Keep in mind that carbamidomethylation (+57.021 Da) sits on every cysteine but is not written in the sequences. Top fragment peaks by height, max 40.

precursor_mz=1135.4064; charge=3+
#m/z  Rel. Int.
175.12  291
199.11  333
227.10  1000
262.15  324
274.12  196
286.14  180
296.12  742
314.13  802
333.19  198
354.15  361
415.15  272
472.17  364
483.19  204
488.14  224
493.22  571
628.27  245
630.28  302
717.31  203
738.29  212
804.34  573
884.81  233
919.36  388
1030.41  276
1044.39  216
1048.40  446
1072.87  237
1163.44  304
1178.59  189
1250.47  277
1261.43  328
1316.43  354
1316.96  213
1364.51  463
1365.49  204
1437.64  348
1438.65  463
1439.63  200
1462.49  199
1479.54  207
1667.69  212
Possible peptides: no peptide assigned

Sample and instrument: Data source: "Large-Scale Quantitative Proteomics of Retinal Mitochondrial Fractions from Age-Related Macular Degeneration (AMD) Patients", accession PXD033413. The sample was prepared from Homo sapiens. Protease used: trypsin. Mass spectrometer used: Orbitrap Fusion Lumos.